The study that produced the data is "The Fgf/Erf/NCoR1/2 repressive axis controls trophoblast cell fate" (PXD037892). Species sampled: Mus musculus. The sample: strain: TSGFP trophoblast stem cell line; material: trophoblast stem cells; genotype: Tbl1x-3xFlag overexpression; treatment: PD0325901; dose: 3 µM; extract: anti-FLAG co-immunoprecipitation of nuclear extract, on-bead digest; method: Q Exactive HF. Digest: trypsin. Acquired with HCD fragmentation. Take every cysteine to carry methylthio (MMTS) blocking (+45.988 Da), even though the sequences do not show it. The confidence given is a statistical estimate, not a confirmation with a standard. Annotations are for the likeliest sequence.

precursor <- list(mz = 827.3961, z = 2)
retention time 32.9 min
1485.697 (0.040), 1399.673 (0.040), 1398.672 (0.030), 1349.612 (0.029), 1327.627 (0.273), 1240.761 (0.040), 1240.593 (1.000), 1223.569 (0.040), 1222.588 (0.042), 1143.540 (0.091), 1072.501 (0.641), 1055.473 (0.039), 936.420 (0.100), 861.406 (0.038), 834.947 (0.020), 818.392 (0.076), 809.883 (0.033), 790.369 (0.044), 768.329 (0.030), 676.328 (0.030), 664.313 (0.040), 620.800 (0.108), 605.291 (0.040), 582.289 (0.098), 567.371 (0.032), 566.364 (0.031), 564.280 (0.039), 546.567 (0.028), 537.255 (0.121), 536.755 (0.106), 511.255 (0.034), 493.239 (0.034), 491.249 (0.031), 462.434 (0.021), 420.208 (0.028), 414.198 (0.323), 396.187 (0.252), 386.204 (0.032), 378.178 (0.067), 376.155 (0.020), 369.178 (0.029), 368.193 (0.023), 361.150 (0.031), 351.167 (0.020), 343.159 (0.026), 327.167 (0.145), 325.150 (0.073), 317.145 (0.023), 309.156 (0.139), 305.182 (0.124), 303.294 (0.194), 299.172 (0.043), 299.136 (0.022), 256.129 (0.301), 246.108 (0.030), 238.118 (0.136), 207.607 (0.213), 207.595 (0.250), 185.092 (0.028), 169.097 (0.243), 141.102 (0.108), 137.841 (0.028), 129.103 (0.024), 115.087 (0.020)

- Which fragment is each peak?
  305.182: y3; 420.208: y4; 491.249: y5; 605.291: y6; 676.328: y7; 790.369: y8; 861.406: y9; 1072.501: y11; 536.755: y11²⁺; 1143.540: y12; 1240.593: y13; 620.800: y13²⁺; 1327.627: y14; 664.313: y14²⁺; 1398.672: y15; 1485.697: y16; 169.097: b2; 256.129: b3; 327.167: b4; 414.198: b5; 511.255: b6; 582.289: b7; 1349.612: b15; 129.103: y1-H2O; 1055.473: y11-NH3; 1222.588: y13-H2O; 1223.569: y13-NH3; 238.118: b3-H2O; 309.156: b4-H2O; 396.187: b5-H2O; 493.239: b6-H2O; 564.280: b7-H2O; 141.102: a2; 299.172: a4; 386.204: a5; 818.392: precursor-H2O²⁺; 185.092: int(SP); 246.108: int(SAS); 317.145: int(ASAS); 343.159: int(SASP); 537.255: y11²⁺ isotope; 1399.673: y15 isotope

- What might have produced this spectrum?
  PASASPAPNANANADGTK (99%)

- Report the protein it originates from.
  BCL-6 corepressor (Bcor, Q8CGN4), residues 567 to 584.

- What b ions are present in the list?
  b2, b3, b4, b5, b6, b7 and b15.

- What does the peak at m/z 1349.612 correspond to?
  That's b15 at m/z 1349.612, in other words the first 15 residues (PASASPAPNANANAD), charge 1+.